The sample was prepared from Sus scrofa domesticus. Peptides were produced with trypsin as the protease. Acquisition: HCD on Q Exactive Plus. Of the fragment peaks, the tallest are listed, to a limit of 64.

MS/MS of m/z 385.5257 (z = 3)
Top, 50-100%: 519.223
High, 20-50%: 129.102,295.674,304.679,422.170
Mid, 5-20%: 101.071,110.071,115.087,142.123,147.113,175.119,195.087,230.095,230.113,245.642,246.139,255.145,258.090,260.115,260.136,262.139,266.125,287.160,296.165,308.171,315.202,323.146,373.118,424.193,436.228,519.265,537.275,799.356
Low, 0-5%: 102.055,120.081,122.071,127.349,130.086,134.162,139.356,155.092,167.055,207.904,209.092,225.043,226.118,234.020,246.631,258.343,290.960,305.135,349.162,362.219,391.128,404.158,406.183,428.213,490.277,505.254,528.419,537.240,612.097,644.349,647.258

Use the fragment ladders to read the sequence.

The 3+ precursor at m/z 385.5257 corresponds to a neutral mass of 1153.555 Da.

Reading from the C-terminal end, the y series starts at water plus a proton (19.018):
y1 147.113: +128.095 = K
y2 262.139: +115.026 = D
y3 422.170: +160.031 = C(+57.02)
y4 519.223: +97.053 = P
Subtract the last y ion from the whole peptide (MH+): 635.34 = an unread stretch

With a proton (1.007) as the starting point, the b ladder from the N-terminus reads:
b(n) 308.171: +307.164 = an unread stretch
b(n) 436.228: +128.057 = Q
b(n) 537.275: +101.047 = T

From b 537.275, y 519.223 and the neutral mass: 99.07 = V

Putting the steps together: [307.164]QTVPC[+57.0215]DK. This is not a full sequence.

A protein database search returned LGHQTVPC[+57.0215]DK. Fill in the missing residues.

307.164 = LGH (calculated 307.164)
Total: 1153.555 Da calculated, 1153.555 Da from the precursor.

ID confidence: 99%
Peak identities: y_1 (147.113) | y_2 (262.139) | y_3 (422.170) | y_4 (519.223) | y_4(2+) (260.115) | b_3 (308.171) | b_4 (436.228) | b_5 (537.275) | y_1-18 (129.102) | y_1-17 (130.086) | y_3-18 (404.158) | b_5-18 (519.265) | b_5-18(2+) (260.136) | internal-GH (195.087) | internal-PC[+57.0215]-28 (230.095) | internal-QT (230.113) | internal-PC[+57.0215] (258.090) | internal-HQ (266.125) | internal-GHQ (323.146) | internal-PC[+57.0215]D (373.118) | internal-GHQT (424.193) | immonium Q (101.071) | immonium H (110.071)